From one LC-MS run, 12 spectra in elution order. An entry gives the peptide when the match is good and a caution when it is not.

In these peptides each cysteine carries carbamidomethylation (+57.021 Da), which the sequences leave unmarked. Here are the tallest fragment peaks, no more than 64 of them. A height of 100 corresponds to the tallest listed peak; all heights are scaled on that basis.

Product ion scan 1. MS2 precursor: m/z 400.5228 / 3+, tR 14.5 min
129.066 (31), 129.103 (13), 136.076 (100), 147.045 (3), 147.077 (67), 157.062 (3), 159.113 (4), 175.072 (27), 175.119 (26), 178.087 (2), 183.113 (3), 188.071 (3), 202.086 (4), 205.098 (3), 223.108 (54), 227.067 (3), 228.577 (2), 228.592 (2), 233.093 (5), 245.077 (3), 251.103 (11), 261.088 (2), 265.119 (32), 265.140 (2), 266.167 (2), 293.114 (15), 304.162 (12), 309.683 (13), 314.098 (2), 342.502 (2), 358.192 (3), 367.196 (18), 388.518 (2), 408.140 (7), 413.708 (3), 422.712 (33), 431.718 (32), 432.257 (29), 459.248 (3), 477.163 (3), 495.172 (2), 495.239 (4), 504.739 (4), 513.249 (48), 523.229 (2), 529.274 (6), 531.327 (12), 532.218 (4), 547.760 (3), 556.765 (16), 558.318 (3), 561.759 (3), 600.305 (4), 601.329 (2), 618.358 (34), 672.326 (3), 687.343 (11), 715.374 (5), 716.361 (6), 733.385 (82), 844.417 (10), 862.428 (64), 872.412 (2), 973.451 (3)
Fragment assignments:
136.076 → immonium Y
147.077 → a2
157.062 → b2-H2O
175.072 → b2
175.119 → y1
223.108 → int(SY-CO)
233.093 → int(SY-H2O)
251.103 → int(SY)
265.119 → int(YE-CO)
266.167 → y5 2+
293.114 → int(YE)
342.502 → y9 3+
358.192 → y7-H2O 2+
367.196 → y7 2+
422.712 → y8-H2O 2+
431.718 → y8 2+
495.172 → int(YESD)
504.739 → y9-NH3 2+
513.249 → y9 2+
531.327 → y5
547.760 → y10-H2O 2+
556.765 → y10 2+
715.374 → y7-H2O
716.361 → y7-NH3
733.385 → y7
844.417 → y8-H2O
862.428 → y8
Shortlist:
#1 SSYESDIVGSR	tentative, 50%
#2 SSYSEDIVGSR	speculative, 20%

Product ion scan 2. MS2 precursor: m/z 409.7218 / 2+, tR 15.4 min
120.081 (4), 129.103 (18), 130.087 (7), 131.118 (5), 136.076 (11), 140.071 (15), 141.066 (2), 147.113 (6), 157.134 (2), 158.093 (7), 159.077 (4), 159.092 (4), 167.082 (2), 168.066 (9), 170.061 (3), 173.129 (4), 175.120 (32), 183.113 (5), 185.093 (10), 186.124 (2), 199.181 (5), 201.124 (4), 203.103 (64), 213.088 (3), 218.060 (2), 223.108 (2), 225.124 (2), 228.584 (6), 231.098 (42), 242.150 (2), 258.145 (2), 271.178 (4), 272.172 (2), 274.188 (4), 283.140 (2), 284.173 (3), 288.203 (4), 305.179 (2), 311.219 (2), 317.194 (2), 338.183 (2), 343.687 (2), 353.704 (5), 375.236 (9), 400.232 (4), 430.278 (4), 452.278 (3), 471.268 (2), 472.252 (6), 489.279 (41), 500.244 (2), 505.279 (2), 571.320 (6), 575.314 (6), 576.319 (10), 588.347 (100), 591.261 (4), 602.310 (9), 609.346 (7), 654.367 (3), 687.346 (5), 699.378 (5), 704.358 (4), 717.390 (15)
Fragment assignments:
158.093 → y1-NH3
173.129 → int(SL-CO)
175.120 → y1
183.113 → int(SL-H2O)
201.124 → int(SL)
203.103 → a2
213.088 → b2-H2O
231.098 → b2
271.178 → y2-NH3
288.203 → y2
375.236 → y3
471.268 → y4-H2O
472.252 → y4-NH3
489.279 → y4
571.320 → y5-NH3
588.347 → y5
699.378 → y6-H2O
717.390 → y6
Shortlist:
#1 TEVNSLR	firm, 99%
Elemental formula: C33H59N11O13 | Protein: Centrosomal protein of 135 kDa (CEP135, Q66GS9) | Location: 664-670

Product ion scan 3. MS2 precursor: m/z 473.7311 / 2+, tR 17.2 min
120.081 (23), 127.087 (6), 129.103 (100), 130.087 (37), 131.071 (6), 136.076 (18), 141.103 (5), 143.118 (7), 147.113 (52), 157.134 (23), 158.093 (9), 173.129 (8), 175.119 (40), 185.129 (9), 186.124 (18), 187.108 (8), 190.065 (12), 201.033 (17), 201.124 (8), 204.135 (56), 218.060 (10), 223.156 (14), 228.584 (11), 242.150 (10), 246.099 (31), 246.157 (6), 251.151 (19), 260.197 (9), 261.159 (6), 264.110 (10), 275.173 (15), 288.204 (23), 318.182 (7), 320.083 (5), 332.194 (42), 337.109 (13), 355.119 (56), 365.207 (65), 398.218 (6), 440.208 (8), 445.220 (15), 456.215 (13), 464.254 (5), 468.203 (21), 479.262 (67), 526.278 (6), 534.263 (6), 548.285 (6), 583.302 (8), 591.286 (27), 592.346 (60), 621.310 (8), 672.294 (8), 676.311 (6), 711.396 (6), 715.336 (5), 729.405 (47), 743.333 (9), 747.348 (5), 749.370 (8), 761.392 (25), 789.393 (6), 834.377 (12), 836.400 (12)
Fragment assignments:
120.081 → immonium F
129.103 → y1-H2O
130.087 → y1-NH3
147.113 → y1
186.124 → y2-H2O
187.108 → y2-NH3
190.065 → a2
204.135 → y2
218.060 → b2
223.156 → int(HL-CO)
251.151 → int(HL)
261.159 → int(LF)
275.173 → y3
318.182 → int(LFG)
332.194 → y4
337.109 → b3-H2O
355.119 → b3
365.207 → y7 2+
398.218 → int(HLF)
440.208 → a4
445.220 → y8 2+
468.203 → b4
479.262 → y5
592.346 → y6
672.294 → b6
715.336 → a7
729.405 → y7
743.333 → b7
Shortlist:
#1 GCHLFGAGK	firm, 99%
Elemental formula: C41H63N13O11S | Protein: Citron Rho-interacting kinase (CIT, O14578) | Location: 1687-1695

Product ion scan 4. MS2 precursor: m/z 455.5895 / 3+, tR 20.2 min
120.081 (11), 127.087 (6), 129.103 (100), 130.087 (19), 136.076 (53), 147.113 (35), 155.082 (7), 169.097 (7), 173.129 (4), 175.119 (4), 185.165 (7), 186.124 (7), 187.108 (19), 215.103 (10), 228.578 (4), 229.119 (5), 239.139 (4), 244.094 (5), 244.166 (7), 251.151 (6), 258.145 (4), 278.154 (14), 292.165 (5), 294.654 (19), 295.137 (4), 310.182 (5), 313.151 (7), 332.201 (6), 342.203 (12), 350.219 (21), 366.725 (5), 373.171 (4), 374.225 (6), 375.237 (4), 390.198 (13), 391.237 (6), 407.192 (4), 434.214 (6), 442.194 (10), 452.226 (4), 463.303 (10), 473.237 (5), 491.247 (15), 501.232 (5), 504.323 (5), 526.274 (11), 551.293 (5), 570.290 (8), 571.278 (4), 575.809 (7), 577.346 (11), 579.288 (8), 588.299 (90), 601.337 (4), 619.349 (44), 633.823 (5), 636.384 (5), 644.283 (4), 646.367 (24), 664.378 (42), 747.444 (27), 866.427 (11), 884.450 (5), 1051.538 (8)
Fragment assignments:
129.103 → y1-H2O
130.087 → y1-NH3
147.113 → y1
185.165 → a2
258.145 → y2-H2O
294.654 → y5 2+
313.151 → int(PTN)
350.219 → b3
373.171 → y3-NH3
390.198 → y3
442.194 → int(PTNE)
452.226 → int(HINS)
463.303 → b4
473.237 → y4-H2O
491.247 → y4
570.290 → y5-H2O
571.278 → y5-NH3
577.346 → b5
588.299 → y5
636.384 → a6
646.367 → b6-H2O
664.378 → b6
884.450 → y8-H2O
Shortlist:
#1 IVHINSIPTNEK	firm, 99%
Elemental formula: C60H101N17O19 | Protein: Synaptopodin-2 (SYNPO2, Q9UMS6) | Location: 238-249

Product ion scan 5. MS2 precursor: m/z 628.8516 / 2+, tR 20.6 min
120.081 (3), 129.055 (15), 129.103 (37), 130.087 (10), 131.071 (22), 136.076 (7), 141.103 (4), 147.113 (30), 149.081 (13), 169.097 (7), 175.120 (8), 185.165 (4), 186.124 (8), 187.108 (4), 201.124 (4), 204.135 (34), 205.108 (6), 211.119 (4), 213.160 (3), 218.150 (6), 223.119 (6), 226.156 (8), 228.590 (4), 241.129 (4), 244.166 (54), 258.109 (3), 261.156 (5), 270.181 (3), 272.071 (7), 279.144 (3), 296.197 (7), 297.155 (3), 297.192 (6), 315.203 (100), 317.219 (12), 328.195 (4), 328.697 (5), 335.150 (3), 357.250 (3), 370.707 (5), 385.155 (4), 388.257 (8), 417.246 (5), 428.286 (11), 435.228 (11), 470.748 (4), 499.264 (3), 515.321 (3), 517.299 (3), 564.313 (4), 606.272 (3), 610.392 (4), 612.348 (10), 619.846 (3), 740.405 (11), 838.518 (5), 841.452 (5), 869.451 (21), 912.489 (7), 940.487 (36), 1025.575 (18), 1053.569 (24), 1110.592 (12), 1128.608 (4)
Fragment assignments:
129.103 → y1-H2O
130.087 → y1-NH3
147.113 → y1
186.124 → y2-H2O
187.108 → y2-NH3
204.135 → y2
211.119 → b2-NH3
317.219 → y3
370.707 → b7 2+
388.257 → y4
435.228 → b8 2+
470.748 → b9 2+
499.264 → b5
517.299 → y5
612.348 → b6
619.846 → prec-H2O 2+
740.405 → b7
841.452 → a8
869.451 → b8
912.489 → a9
940.487 → b9
1025.575 → a10
1053.569 → b10
1110.592 → b11
Shortlist:
#1 ARAEALQEALGK	firm, 99%
Elemental formula: C53H93N17O18 | Protein: Centrosome-associated protein CEP250 (CEP250, Q9BV73) | Location: 1961-1972

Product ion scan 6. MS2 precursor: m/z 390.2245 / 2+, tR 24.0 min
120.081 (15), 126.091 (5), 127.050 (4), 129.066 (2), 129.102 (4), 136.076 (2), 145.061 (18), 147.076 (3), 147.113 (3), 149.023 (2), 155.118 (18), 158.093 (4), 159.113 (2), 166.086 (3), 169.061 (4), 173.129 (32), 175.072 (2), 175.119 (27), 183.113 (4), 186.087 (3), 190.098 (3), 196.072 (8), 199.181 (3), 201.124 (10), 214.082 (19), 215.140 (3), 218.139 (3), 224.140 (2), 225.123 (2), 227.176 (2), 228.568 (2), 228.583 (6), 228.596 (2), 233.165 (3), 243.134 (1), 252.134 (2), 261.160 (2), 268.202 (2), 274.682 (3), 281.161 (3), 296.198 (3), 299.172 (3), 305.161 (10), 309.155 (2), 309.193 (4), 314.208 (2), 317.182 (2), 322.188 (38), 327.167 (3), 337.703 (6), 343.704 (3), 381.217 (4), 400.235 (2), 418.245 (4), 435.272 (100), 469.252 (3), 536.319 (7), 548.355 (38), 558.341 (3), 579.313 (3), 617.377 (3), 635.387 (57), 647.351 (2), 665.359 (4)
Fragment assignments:
120.081 → immonium F
127.050 → b2-H2O
145.061 → b2
147.076 → int(SS-CO)
158.093 → y1-NH3
173.129 → int(SL-CO)
175.072 → int(SS)
175.119 → y1
183.113 → int(SL-H2O)
199.181 → int(LL-CO)
201.124 → int(SL)
214.082 → b3-H2O
227.176 → int(LL)
233.165 → int(LF-CO)
261.160 → int(LF)
274.682 → y4 2+
296.198 → int(SLL-H2O)
305.161 → y2-NH3
309.193 → y5-H2O 2+
314.208 → int(SLL)
322.188 → y2
327.167 → b4-H2O
381.217 → prec-H2O 2+
418.245 → y3-NH3
435.272 → y3
548.355 → y4
617.377 → y5-H2O
635.387 → y5
Shortlist:
#1 GSSLLFR	firm, 98%
Elemental formula: C35H58N10O10

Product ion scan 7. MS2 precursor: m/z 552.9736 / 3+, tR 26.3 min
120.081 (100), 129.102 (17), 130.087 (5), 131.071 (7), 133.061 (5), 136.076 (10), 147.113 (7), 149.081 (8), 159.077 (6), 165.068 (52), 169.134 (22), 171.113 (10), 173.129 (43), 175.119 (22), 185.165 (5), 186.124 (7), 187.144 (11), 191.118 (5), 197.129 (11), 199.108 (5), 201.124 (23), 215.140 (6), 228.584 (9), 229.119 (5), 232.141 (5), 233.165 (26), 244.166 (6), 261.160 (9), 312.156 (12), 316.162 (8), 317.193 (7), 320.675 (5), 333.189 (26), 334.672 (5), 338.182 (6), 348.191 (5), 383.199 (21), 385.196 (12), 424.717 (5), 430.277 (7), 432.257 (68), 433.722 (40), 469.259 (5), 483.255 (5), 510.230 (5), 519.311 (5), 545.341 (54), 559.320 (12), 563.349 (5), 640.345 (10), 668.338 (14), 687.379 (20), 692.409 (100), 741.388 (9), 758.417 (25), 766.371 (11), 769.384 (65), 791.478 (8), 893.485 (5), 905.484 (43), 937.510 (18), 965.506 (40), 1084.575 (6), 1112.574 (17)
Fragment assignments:
120.081 → immonium F
159.077 → int(TG)
169.134 → int(PV-CO)
171.113 → a2
173.129 → int(VT-CO)
175.119 → y1
197.129 → int(PV)
199.108 → b2
201.124 → int(VT)
232.141 → y2
233.165 → int(FI-CO)
261.160 → int(FI)
316.162 → y3-NH3
320.675 → b6 2+
333.189 → y3
385.196 → b7 2+
424.717 → b8-H2O 2+
432.257 → y4
433.722 → b8 2+
483.255 → b9 2+
545.341 → y5
640.345 → b6
668.338 → int(PVRGEE)
692.409 → y6
741.388 → a7
769.384 → b7
791.478 → y7
937.510 → a9
965.506 → b9
1084.575 → a10
1112.574 → b10
Shortlist:
#1 TPVRGEEPVFIVTGR	firm, 99%
Elemental formula: C74H121N21O22 | Protein: RNA-binding protein MEX3D (MEX3D, Q86XN8) | Location: 215-229

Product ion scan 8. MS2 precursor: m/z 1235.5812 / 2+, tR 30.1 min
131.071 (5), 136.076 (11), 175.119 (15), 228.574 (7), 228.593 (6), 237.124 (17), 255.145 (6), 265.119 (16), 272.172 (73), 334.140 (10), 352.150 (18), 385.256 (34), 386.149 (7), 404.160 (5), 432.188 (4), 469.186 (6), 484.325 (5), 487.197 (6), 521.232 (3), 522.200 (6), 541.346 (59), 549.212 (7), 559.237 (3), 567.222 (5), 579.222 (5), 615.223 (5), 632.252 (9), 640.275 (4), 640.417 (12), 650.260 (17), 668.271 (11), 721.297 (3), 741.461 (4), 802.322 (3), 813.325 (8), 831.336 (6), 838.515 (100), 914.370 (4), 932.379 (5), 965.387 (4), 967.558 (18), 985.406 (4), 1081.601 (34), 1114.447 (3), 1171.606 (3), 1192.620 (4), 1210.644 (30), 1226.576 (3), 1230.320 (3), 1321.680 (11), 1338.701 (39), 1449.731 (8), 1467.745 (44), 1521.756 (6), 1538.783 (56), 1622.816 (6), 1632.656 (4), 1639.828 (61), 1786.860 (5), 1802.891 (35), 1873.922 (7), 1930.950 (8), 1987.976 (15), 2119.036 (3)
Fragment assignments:
136.076 → immonium Y
175.119 → y1
237.124 → a2
255.145 → y2-NH3
265.119 → b2
272.172 → y2
334.140 → b3-H2O
352.150 → b3
385.256 → y3
484.325 → y4
522.200 → b5-H2O
541.346 → y5
579.222 → b6-H2O
640.275 → a7
640.417 → y6
650.260 → b7-H2O
668.271 → b7
741.461 → y7
813.325 → b8-H2O
831.336 → b8
838.515 → y8
914.370 → b9-H2O
932.379 → b9
967.558 → y9
985.406 → b10-H2O
1081.601 → y10
1114.447 → b11-H2O
1210.644 → y11
1226.576 → prec-H2O 2+
1321.680 → y12-NH3
1338.701 → y12
1449.731 → y13-H2O
1467.745 → y13
1521.756 → y14-NH3
1538.783 → y14
1622.816 → y15-NH3
1632.656 → b15
1639.828 → y15
1802.891 → y16
1873.922 → y17
1930.950 → y18
1987.976 → y19
Shortlist:
#1 TYSMGGAYTAEQENEPTVGVIPR	firm, 99%
Elemental formula: C106H164N28O38S | Protein: Chromosome-associated kinesin KIF4A (KIF4A, O95239) | Location: 95-117

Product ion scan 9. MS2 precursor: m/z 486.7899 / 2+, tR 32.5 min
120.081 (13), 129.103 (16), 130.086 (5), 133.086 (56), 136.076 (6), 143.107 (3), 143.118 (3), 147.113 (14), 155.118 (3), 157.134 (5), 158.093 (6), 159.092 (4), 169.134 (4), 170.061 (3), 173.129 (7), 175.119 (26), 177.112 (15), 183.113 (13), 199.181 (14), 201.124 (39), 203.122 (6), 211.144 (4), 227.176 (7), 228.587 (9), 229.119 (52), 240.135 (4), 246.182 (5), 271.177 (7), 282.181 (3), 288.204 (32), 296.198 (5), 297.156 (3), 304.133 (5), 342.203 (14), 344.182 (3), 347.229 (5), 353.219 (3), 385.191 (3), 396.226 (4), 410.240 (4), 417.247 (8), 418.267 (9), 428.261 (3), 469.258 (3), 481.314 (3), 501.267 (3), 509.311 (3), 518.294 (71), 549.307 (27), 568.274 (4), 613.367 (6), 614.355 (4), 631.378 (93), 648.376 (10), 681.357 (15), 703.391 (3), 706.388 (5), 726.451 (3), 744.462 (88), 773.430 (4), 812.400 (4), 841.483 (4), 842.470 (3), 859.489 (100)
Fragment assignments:
158.093 → y1-NH3
175.119 → y1
199.181 → int(IL-CO)
201.124 → a2
227.176 → int(IL)
229.119 → b2
271.177 → y2-NH3
288.204 → y2
342.203 → b3
344.182 → int(LTE)
417.247 → y3
501.267 → y4-NH3
518.294 → y4
613.367 → y5-H2O
614.355 → y5-NH3
631.378 → y5
726.451 → y6-H2O
744.462 → y6
841.483 → y7-H2O
842.470 → y7-NH3
859.489 → y7
Shortlist:
#1 IDILTELR	firm, 99%
Elemental formula: C43H77N11O14 | Protein: Kinesin-like protein KIF2A (KIF2A, O00139) | Location: 671-678

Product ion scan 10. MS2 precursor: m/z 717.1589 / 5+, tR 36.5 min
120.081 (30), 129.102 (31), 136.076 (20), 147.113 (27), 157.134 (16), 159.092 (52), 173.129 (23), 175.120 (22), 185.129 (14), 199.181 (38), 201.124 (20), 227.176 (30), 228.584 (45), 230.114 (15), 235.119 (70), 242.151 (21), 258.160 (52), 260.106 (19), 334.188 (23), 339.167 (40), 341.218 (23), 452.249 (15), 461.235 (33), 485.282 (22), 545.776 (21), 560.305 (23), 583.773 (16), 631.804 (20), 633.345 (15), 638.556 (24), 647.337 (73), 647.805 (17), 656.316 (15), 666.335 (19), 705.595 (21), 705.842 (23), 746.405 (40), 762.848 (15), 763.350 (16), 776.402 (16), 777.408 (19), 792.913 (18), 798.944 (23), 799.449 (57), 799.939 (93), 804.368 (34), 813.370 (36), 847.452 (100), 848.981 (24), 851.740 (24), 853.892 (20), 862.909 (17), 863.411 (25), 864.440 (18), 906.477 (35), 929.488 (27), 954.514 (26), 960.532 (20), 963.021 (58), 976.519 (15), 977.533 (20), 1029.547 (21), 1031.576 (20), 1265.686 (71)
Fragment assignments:
129.102 → y1-H2O
147.113 → y1
157.134 → int(AI-CO)
159.092 → immonium W
173.129 → int(TV-CO)
185.129 → int(AI)
201.124 → int(TV)
230.114 → int(QT)
235.119 → int(PH)
258.160 → a2
260.106 → int(MQ)
334.188 → int(PHV)
461.235 → y4
560.305 → y5
583.773 → b10 2+
633.345 → y12 2+
647.337 → y6
647.805 → b11 2+
666.335 → b5
746.405 → y7
762.848 → b13 2+
763.350 → b13 2+ iso1
799.939 → y15 2+
804.368 → b14-H2O 2+
813.370 → b14 2+
847.452 → y8
862.909 → b15 2+
863.411 → b15 2+ iso1
929.488 → y17 2+
960.532 → y9
1029.547 → y19 2+
1031.576 → y10
1265.686 → y12
Shortlist:
#1 WVDHKPASNMQTETVMQPHVPHAITVSVANEK	firm, 99%
Elemental formula: C156H245N45O48S2 | Protein: Kinesin-like protein KIF23 (KIF23, Q02241) | Location: 819-850

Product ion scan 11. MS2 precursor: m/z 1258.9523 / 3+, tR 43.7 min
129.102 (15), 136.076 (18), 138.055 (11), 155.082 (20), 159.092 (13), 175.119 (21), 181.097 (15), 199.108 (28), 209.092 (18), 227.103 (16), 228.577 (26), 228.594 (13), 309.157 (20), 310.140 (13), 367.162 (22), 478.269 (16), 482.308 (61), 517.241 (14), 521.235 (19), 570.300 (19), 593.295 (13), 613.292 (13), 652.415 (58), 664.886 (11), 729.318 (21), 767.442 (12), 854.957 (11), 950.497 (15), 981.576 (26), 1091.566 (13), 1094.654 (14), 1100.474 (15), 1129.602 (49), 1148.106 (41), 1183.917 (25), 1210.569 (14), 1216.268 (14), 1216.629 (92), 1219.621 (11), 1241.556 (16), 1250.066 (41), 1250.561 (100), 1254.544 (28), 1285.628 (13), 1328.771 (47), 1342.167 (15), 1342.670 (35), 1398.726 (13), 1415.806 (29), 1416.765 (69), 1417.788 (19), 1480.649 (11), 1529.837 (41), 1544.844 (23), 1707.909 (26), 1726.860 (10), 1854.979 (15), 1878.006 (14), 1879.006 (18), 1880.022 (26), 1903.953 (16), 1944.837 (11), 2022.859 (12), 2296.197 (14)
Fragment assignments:
136.076 → immonium Y
175.119 → y1
199.108 → a2
209.092 → b2-H2O
227.103 → b2
309.157 → int(PGPG)
367.162 → int(PGPD)
482.308 → y4
517.241 → b6-H2O
521.235 → int(PGPGPD)
652.415 → y6
664.886 → y12 2+
729.318 → b8-H2O
767.442 → y7
981.576 → y9
1094.654 → y10
1148.106 → y20 2+
1285.628 → y22 2+
1328.771 → y12
1342.167 → y23 2+
1342.670 → y23 2+ iso1
1398.726 → y24 2+
1415.806 → y13
1480.649 → b14
1544.844 → y14
1707.909 → y15
1854.979 → y16
Shortlist:
#1 EPPGPGPDMTILCDPETLFYESPHLTLDGLPPLR	good, 90%
Elemental formula: C170H260N40O53S2 | Protein: Protein phosphatase 1 regulatory subunit 35 (PPP1R35, Q8TAP8) | Location: 197-230

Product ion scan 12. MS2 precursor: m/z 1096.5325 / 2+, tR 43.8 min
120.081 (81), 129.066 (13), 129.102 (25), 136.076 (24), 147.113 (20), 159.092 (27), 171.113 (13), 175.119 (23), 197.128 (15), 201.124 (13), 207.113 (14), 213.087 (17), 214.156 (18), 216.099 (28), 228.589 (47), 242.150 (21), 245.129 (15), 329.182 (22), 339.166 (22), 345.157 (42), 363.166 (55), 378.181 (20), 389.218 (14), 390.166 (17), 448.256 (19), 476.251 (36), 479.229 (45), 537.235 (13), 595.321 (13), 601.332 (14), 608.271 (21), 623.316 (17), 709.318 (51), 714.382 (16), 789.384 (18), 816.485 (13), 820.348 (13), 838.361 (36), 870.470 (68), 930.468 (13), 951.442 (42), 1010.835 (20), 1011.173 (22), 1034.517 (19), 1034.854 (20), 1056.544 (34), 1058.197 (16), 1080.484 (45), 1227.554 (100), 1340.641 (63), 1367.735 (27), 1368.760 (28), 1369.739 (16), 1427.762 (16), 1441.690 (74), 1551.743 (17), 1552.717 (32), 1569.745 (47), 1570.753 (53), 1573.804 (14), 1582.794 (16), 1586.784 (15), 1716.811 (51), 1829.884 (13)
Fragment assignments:
120.081 → immonium F
129.102 → y1-H2O
147.113 → y1
201.124 → y2-NH3
207.113 → a2
214.156 → int(QL-CO)
216.099 → int(SQ)
242.150 → int(QL)
329.182 → int(SQL)
345.157 → b3-H2O
363.166 → b3
378.181 → y3
389.218 → int(QLF)
448.256 → a4
476.251 → b4
479.229 → y4
595.321 → a5
608.271 → y5
623.316 → b5
709.318 → y6
820.348 → y7-H2O
838.361 → y7
951.442 → y8
1080.484 → y9
1227.554 → y10
1340.641 → y11
1441.690 → y12
1551.743 → y13-H2O
1552.717 → y13-NH3
1569.745 → y13
1570.753 → y13 iso1
1716.811 → y14
1829.884 → y15
Shortlist:
#1 FSQLFQTLFELETETCAK	firm, 99%
Elemental formula: C99H150N22O32S | Protein: SURP and G-patch domain-containing protein 2 (SUGP2, Q8IX01) | Location: 347-364

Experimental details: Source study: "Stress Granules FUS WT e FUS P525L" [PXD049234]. Sample source (organism): Homo sapiens. Arsenite-induced stress granules enriched by mild lysis and differential centrifugation, immunoprecipitated via GFP-G3BP1 on magnetic beads; on-bead reduction, alkylation, digestion, desalting; LC-MS/MS on Orbitrap Exploris 480, positive ESI. Protein digestion was performed with trypsin. The mass spectrometer used was Orbitrap Exploris 480, with HCD as the fragmentation method.